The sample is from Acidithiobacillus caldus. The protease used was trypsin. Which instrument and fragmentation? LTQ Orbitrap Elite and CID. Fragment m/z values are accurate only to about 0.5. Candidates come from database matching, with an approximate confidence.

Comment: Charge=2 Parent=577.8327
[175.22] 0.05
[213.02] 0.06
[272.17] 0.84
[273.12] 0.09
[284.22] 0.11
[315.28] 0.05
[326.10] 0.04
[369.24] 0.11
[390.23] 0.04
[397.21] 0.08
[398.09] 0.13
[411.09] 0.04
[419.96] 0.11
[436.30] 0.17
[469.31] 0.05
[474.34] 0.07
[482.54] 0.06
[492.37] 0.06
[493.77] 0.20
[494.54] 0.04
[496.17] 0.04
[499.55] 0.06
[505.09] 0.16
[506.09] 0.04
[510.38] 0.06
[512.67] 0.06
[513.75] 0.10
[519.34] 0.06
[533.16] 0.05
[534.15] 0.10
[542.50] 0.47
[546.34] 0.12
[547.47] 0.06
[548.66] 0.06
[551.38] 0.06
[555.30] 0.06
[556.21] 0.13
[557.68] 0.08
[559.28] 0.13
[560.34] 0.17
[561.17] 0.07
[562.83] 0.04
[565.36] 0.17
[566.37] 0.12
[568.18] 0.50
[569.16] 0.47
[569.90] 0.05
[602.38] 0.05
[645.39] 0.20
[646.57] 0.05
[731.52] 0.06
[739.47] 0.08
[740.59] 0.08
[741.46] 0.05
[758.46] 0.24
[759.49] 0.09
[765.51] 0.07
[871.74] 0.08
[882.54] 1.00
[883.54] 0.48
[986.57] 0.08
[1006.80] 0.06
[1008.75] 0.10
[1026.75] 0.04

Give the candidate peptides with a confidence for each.
  APDIIVRNEK | high

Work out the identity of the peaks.
284.22 is b3, 369.24 is a4, 390.23 is y3, 397.21 is b4, 436.30 is y7++, 492.37 is b5-H2O, 493.77 is y8++, 505.09 is b9++, 510.38 is b5, 542.50 is y9++, 546.34 is y4, 645.39 is y5, 646.57 is y5 13C, 758.46 is y6, 759.49 is y6 13C, 765.51 is b7, 871.74 is y7, 986.57 is y8

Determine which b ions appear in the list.
b3, b4, b5, b7 and b9.

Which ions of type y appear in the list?
y3, y4, y5, y6, y7, y8 and y9.

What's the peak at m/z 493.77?
m/z 493.77 corresponds to y8++, i.e. the last 8 residues (DIIVRNEK), charge 2+.

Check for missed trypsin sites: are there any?
Missed cleavages: 1; C-terminal to R7.